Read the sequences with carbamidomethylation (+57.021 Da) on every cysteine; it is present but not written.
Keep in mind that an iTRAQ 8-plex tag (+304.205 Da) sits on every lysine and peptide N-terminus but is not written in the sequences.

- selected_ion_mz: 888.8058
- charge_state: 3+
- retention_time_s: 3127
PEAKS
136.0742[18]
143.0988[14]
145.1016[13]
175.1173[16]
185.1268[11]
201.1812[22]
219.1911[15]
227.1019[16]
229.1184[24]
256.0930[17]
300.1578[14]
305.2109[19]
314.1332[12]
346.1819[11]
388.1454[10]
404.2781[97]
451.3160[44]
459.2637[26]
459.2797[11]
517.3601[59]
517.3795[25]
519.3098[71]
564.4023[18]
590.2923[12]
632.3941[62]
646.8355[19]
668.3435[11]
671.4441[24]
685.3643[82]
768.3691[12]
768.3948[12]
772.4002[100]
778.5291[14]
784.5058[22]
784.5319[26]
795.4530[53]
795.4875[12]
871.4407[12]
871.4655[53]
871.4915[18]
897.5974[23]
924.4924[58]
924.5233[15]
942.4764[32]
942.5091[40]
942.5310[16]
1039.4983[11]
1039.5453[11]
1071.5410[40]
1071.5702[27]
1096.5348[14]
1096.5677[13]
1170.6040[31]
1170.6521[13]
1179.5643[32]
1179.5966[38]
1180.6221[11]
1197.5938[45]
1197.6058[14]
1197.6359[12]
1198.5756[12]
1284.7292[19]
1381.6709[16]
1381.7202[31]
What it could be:
- VDLYEN[+0.9840]GTIAIVEAVSPELGNR, probability 0.95
PTMs: deamidation on N6
Formula: C110[13C]7H190N29[15N]O40
Calculated monoisotopic mass: 2663.3961 Da
Error: -0.2 ppm
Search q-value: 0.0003
Protein's organism: Arachis hypogaea
Residues whose order the peaks leave open: I9-A10, P17-E18, G20-N21
Annotation:
* 136.0742 = Imm-Y
* 175.1173 = y1
* 185.1268 = int(IA)
* 227.1019 = int(PE)
* 229.1184 = int(DL)
* 300.1578 = int(VEA)
* 305.2109 = whole tag
* 314.1332 = int(SPE)
* 346.1819 = y3
* 404.2781 = b1
* 459.2637 = y4
* 519.3098 = b2
* 632.3941 = b3
* 668.3435 = y6-NH3
* 685.3643 = y6
* 772.4002 = y7
* 795.4530 = b4
* 871.4655 = y8
* 924.4924 = b5
* 942.5091 = y9
* 1039.5453 = b6
* 1071.5410 = y10
* 1096.5348 = b7
* 1170.6040 = y11
* 1179.5966 = b8-H2O
* 1197.5938 = b8
* 1381.7202 = b10

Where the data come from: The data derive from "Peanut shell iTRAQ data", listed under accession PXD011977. Sample from Arachis hypogaea. Protein digestion was performed with trypsin. For these measurements the instrument was TripleTOF 5600.